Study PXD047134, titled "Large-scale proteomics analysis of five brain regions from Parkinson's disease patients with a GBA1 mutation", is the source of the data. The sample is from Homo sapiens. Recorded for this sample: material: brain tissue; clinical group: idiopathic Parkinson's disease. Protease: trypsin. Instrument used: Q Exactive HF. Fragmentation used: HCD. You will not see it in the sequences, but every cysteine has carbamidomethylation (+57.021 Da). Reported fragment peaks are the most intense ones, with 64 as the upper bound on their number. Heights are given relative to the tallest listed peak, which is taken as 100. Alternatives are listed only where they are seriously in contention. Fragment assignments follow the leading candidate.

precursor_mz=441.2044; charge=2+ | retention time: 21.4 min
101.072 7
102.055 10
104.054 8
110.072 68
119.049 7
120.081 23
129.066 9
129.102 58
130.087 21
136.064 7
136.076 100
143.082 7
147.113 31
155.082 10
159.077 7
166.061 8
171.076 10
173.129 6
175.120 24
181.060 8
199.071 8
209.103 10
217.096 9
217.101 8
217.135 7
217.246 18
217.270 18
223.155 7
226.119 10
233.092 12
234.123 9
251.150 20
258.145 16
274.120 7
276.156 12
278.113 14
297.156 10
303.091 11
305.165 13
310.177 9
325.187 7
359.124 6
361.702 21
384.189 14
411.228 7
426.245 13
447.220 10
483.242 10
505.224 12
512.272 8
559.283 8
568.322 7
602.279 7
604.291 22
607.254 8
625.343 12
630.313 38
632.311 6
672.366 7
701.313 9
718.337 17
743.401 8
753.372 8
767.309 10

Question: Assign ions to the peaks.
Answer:
mz,ion
147.113,y1 +K
276.156,y2 +E
505.224,y4 +ND
604.291,y5 +V
718.337,y6 +N
278.113,b2 +YN
129.102,y1-H2O
130.087,y1-NH3
258.145,y2-H2O
701.313,y6-NH3
102.055,imm(E)
136.076,imm(Y)

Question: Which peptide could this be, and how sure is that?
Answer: YNVNDEK
Confidence: almost certain

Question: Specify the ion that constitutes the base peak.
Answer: Identity of m/z 136.076: imm(Y) - the immonium ion of tyrosine.